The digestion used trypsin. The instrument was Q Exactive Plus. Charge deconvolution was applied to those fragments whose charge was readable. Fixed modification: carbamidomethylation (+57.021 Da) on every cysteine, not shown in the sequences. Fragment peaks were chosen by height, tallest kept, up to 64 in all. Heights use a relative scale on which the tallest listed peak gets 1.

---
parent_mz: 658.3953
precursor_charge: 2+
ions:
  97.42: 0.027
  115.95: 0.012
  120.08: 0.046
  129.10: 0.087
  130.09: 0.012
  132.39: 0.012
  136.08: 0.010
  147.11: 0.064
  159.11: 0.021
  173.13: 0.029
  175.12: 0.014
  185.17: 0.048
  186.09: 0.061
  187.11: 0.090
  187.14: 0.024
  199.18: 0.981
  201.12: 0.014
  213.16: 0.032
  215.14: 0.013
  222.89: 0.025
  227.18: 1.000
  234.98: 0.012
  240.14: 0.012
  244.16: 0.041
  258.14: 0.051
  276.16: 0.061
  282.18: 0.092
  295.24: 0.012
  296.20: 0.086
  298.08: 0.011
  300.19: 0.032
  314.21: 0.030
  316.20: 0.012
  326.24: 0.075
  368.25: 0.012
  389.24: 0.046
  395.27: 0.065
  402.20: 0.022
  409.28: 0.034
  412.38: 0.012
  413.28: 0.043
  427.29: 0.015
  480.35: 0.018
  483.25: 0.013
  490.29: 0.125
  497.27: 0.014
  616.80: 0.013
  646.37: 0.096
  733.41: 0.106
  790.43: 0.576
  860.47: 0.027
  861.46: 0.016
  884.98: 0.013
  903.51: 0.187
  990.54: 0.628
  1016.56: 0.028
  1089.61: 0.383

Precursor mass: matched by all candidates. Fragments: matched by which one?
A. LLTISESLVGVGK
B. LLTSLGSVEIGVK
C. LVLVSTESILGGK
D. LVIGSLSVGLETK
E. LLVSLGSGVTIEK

The answer is E. Series b and y, matched ions: 3 for A, 3 for B, 4 for C, 7 for D and 13 for E.

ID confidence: near certain
Fragment ions: 147.11 is y1, 276.16 is y2, 389.24 is y3, 490.29 is y4, 646.37 is y6, 733.41 is y7, 790.43 is y8, 903.51 is y9, 990.54 is y10, 1089.61 is y11, 227.18 is b2, 326.24 is b3, 413.28 is b4, 129.10 is y1-H2O, 130.09 is y1-NH3, 258.14 is y2-H2O, 395.27 is b4-H2O, 199.18 is a2, 159.11 is int. VS-CO, 173.13 is int. SL-CO, 185.17 is int. LV-CO, 187.11 is int. VS, 187.14 is int. TI-CO, 201.12 is int. SL, 213.16 is int. LV, 215.14 is int. TI, 282.18 is int. LVS-H2O, 296.20 is int. VTI-H2O, 300.19 is int. LVS, 314.21 is int. VTI